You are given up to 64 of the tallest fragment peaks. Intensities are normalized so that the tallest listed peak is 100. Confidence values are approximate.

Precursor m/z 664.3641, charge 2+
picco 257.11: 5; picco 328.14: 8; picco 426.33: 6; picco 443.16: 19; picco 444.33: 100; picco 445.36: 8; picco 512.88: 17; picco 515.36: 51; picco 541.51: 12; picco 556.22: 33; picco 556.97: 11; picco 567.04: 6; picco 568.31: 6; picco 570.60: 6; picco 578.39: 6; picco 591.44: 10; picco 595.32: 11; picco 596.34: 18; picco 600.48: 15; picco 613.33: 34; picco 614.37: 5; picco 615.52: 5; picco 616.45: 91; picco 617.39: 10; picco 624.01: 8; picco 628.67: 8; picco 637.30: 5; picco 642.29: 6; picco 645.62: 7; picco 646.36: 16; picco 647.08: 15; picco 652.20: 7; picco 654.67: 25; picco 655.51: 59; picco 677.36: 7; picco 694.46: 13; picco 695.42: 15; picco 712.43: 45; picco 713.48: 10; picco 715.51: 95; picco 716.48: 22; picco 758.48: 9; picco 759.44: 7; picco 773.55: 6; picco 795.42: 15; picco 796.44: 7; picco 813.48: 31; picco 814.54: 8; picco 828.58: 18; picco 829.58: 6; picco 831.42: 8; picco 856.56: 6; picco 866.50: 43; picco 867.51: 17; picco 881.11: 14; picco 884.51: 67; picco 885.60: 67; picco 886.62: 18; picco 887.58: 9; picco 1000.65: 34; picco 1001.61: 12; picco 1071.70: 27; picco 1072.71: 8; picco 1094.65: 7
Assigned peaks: 257.11 -> b3; 328.14 -> b4; 443.16 -> b5; 444.33 -> y4; 445.36 -> y4 iso1; 515.36 -> y5; 595.32 -> b7-H2O; 596.34 -> b7-NH3; 600.48 -> y12++; 613.33 -> b7; 614.37 -> b7 iso1; 616.45 -> y6; 617.39 -> y6 iso1; 655.51 -> precursor-H2O++; 694.46 -> b8-H2O; 695.42 -> b8-NH3; 712.43 -> b8; 713.48 -> b8 iso1; 715.51 -> y7; 716.48 -> y7 iso1; 795.42 -> b9-H2O; 813.48 -> b9; 814.54 -> b9 iso1; 828.58 -> y8; 829.58 -> y8 iso1; 856.56 -> a10; 866.50 -> b10-H2O; 884.51 -> b10; 885.60 -> y9; 886.62 -> y9 iso1; 1000.65 -> y10; 1001.61 -> y10 iso1; 1071.70 -> y11; 1072.71 -> y11 iso1; 1094.65 -> b12
ID: AGQADGLVTAPISK
Confidence in the match: very high
Molecular formula: C57H98N16O20
Backbone bonds with an ion: 10 of 13
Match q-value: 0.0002
Residues the ladder does not order: A1-G2, P11-I12, S13-K14

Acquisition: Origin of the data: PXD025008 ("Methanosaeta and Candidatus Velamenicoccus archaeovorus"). Sample details: run type: fraction series; organism: Methanosaeta and Candidatus Velamenicoccus archaeovorus (enrichment culture); material: cells; medium: methanogenic medium with limonene as carbon source; extract: 10 000 S pellet (10kS cells); fraction: gel slice 02. Protein cleavage by trypsin. Fragmentation was carried out by CID, with LTQ Orbitrap Velos as the instrument. MS2 resolution: low (0.5 m/z tolerance).